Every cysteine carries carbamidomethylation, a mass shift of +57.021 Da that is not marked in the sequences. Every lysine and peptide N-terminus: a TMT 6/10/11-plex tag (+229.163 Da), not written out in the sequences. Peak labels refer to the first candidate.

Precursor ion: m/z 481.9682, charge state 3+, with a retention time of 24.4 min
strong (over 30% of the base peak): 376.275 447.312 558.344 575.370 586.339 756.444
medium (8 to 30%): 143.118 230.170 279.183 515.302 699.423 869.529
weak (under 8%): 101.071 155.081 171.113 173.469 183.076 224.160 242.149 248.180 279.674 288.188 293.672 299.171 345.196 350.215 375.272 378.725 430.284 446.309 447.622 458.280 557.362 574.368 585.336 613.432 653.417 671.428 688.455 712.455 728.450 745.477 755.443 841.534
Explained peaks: 376.275 y1; 447.312 y2; 224.160 y2++; 575.370 y3; 288.188 y3++; 688.455 y4; 745.477 y5; 345.196 b1; 458.280 b2; 515.302 b3; 586.339 b4; 699.423 b5; 756.444 b6; 869.529 b7; 557.362 y3-H2O; 558.344 y3-NH3; 279.674 y3-NH3++; 671.428 y4-NH3; 728.450 y5-NH3; 841.534 y6-NH3; 430.284 a2; 143.118 internal-LG-CO; 171.113 internal-LG; 242.149 internal-LQ; 299.171 internal-GLQ; 101.071 Imm-Q; 230.170 tag ion
Call: DLGALGLQAK
Reliability: high
PTMs: only the fixed ones
Formula: C59[13C]8H116N14[15N]2O18
Monoisotopic mass: 1442.8863 Da
Error: -2.4 ppm
Bonds covered: 9 of 9
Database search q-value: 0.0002
Species: Chaetomium thermophilum
Precursor neutral mass: 1442.883 Da
Order not fixed by the main ion series: none

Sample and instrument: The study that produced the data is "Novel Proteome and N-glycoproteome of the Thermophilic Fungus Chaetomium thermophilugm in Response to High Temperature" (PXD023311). Sample from Thermochaetoides thermophila. The sample: strain: CGMCC 3.17990; material: mycelium; medium: CCM medium; time: 3 days growth; temperature: 30, 50 and 55 °C mixed in one TMT set; fraction: 14. The sample was digested using trypsin. Spectra from Q Exactive Plus, fragmentation method HCD.